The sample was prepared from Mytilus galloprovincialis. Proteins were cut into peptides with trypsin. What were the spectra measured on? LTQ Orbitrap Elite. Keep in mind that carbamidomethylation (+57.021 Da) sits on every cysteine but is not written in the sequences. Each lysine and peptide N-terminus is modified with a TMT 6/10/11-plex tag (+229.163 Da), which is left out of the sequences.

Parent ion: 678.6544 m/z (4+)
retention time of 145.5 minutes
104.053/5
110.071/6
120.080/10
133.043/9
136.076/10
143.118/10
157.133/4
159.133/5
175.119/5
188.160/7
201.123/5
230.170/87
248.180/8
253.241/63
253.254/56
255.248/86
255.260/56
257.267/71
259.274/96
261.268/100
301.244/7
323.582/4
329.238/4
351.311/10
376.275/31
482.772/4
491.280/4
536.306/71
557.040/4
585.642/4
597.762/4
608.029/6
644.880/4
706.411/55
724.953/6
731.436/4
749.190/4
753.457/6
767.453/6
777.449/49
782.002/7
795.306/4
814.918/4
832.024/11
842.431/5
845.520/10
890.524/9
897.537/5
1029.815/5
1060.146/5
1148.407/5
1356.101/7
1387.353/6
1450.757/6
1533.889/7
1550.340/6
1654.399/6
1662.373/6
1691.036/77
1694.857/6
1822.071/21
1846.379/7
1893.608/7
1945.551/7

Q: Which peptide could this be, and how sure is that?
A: VFKKEELEMIAGLCK (prob. 0.99)

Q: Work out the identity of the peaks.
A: immonium M = 104.05, immonium F = 120.08, immonium C(cam) = 133.04, whole tag = 230.17, a1 = 301.24, b1 = 329.24, y1 = 376.28, y2 = 536.31, b9³⁺ = 608.03, y4 = 706.41, b6²⁺ = 724.95, y5 = 777.45, y6 = 890.52, b8 = 1691.04, b9 = 1822.07